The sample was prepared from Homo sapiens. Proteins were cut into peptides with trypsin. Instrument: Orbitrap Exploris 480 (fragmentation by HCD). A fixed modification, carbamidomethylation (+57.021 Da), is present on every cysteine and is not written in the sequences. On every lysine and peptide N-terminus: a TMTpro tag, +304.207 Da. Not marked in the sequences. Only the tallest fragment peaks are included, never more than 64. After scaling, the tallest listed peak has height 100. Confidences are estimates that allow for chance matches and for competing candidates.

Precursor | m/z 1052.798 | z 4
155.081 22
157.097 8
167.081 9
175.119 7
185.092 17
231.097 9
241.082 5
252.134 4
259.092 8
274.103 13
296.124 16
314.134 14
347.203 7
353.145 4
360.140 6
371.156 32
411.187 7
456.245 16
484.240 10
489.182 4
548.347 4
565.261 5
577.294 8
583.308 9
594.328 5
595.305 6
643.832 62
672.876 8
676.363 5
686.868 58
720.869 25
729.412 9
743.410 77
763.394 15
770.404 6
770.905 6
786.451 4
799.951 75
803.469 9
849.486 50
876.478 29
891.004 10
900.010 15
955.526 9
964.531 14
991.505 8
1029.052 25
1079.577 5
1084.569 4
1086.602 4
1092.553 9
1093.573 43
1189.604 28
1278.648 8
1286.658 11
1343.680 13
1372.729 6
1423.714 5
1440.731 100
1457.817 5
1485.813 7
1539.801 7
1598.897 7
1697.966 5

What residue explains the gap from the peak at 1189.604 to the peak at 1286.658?
The match is proline (P): gap 97.054, residue mass 97.053.

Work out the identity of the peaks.
175.119: y1, 347.203: y3, 577.294: y5, 676.363: y6, 763.394: y7, 876.478: y8, 991.505: y9, 1092.553: y10, 1189.604: y11, 595.305: y11++, 1286.658: y12, 643.832: y12++, 1343.680: y13, 1440.731: y14, 720.869: y14++, 1539.801: y15, 770.404: y15++, 548.347: b2, 803.469: b5, 1086.602: b7, 594.328: b8++, 1372.729: b10, 686.868: b10++, 1485.813: b11, 743.410: b11++, 1598.897: b12, 799.951: b12++, 1697.966: b13, 849.486: b13++, 900.010: b14++, 964.531: b15++, 1029.052: b16++, 1093.573: b17++, 1278.648: b21++, 1423.714: y14-NH3, 891.004: b14-H2O++, 955.526: b15-H2O++, 1084.569: b17-H2O++, 1457.817: a11, 155.081: int. PG, 157.097: int. PS-CO, 167.081: int. PS-H2O, 185.092: int. PS, 231.097: int. TE, 241.082: int. EE-H2O, 252.134: int. PGP, 259.092: int. EE, 274.103: int. SEG, 296.124: int. EPS-H2O, 314.134: int. EPS, 360.140: int. TEE, 371.156: int. PSEG, 411.187: int. PPTD, 484.240: int. PSEGI, 489.182: int. TEEE, 565.261: int. PGPPTD, 583.308: int. PSEGIV, 770.905: y15++ iso1

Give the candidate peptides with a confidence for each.
1) SRPSAPWTGQIIVTEEEPSEGIVPGPPTDLSVTEATR 99%

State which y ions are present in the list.
y1, y3, y5, y6, y7, y8, y9, y10, y11, y12, y13, y14 and y15.

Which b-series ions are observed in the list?
b2, b5, b7, b8, b10, b11, b12, b13, b14, b15, b16, b17 and b21.

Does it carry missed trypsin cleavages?
No missed cleavages.